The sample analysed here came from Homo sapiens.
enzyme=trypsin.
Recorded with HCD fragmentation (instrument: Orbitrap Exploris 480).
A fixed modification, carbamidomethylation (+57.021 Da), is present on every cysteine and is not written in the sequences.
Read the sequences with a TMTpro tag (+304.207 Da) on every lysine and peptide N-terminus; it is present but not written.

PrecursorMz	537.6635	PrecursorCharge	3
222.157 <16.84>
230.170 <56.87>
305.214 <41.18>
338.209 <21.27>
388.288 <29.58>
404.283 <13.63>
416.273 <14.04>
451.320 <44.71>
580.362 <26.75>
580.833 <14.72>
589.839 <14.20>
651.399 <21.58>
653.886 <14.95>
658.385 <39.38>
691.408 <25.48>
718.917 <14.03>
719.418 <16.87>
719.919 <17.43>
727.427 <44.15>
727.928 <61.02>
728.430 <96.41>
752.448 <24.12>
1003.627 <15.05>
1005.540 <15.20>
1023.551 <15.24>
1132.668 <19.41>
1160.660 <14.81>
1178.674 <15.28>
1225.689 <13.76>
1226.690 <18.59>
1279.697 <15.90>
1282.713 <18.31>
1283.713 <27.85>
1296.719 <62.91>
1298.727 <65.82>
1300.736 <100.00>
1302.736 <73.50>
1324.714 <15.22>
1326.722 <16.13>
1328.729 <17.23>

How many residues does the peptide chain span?
9 residues in total.

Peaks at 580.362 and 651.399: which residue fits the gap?
Observed difference: 71.037. Matching residue: alanine (A). Residue mass: 71.037.

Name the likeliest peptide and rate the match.
VRDALTAEK
How sure: 99%

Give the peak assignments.
305.214 → whole tag
338.209 → b3(2+)
404.283 → b1
451.320 → y1
580.362 → y2
580.833 → b8(2+)
651.399 → y3
658.385 → b3-17
728.430 → b4-18
752.448 → y4
1132.668 → a8
1160.660 → b8

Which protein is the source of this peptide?
Calcyclin-binding protein (CACYBP, Q9HB71), residues 25 to 33.

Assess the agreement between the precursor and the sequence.
Using the theoretical m/z of 537.6622, one obtains an error of +2.4 ppm.

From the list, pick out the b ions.
b1, b3 and b8.

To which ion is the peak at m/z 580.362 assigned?
The peak at m/z 580.362 is y2: the last 2 residues (EK), charge 1+.